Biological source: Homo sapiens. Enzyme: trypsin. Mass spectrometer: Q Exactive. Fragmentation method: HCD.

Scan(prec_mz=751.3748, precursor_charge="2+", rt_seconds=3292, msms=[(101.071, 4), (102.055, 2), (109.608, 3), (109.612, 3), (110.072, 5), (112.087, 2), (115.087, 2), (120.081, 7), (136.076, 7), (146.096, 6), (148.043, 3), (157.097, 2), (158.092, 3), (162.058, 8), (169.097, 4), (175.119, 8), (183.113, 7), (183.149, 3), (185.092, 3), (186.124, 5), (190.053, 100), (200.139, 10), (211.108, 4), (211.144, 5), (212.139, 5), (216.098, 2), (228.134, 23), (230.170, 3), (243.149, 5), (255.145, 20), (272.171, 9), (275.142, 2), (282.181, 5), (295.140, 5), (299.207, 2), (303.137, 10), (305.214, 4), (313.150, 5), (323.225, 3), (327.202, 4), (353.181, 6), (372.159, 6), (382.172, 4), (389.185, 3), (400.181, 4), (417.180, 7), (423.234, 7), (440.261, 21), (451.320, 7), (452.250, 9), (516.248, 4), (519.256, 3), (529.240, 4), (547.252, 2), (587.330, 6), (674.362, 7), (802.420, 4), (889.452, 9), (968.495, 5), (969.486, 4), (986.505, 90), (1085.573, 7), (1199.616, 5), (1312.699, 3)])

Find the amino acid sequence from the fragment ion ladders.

Since the precursor at m/z 751.3748 has charge 2+, its neutral mass is 1500.735 Da.

y series (read from the C-terminus; start 19.018, water plus a proton):
y1 175.119: +156.101 = R
y2 272.171: +97.052 = P
y4 440.261: +168.090 = tentatively A + P, order unknown
y5 587.330: +147.069 = F
y6 674.362: +87.032 = S
y7 802.420: +128.058 = Q
y8 889.452: +87.032 = S
y9 986.505: +97.053 = P
y10 1085.573: +99.068 = V
y11 1199.616: +114.043 = N
y12 1312.699: +113.083 = L/I
Step from the last y ion to MH+: 189.04 = M(+15.99) with the terminal +42.01

b series, read from the N-terminus, beginning at a proton (1.007):
b1 190.053: +189.046 = M(+15.99) with the terminal +42.01
b2 303.137: +113.084 = L/I
b3 417.180: +114.043 = N
b4 516.248: +99.068 = V

Combined: (ac)-M(ox)LNVPSQSF[168.090]PR. These steps give only the mass of each gap. Leu and Ile weigh the same, so both are written L.

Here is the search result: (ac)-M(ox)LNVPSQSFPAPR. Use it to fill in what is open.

- PA: calculated 168.090, observed 168.090
Peptide mass: 1500.739 Da (calculated).

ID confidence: 99%
Peak labels:
m/z 101.071: imm(Q)
m/z 112.087: imm(R-NH3)
m/z 120.081: imm(F)
m/z 157.097: internal-PS-CO
m/z 158.092: y1-NH3+
m/z 162.058: a1+
m/z 169.097: internal-PA
m/z 175.119: y1+
m/z 185.092: internal-PS
m/z 190.053: b1+
m/z 200.139: internal-LN-CO
m/z 216.098: internal-SQ
m/z 228.134: internal-LN
m/z 255.145: y2-NH3+
m/z 272.171: y2+
m/z 275.142: a2+
m/z 295.140: internal-PSQ-H2O
m/z 303.137: b2+
m/z 313.150: internal-PSQ
m/z 327.202: internal-LNV
m/z 353.181: b3-CH4SO+
m/z 389.185: a3+
m/z 400.181: internal-PSQS
m/z 417.180: b3+
m/z 423.234: y4-NH3+
m/z 440.261: y4+
m/z 452.250: b4-CH4SO+
m/z 516.248: b4+
m/z 547.252: internal-PSQSF
m/z 587.330: y5+
m/z 674.362: y6+
m/z 802.420: y7+
m/z 889.452: y8+
m/z 968.495: y9-H2O+
m/z 969.486: y9-NH3+
m/z 986.505: y9+
m/z 1085.573: y10+
m/z 1199.616: y11+
m/z 1312.699: y12+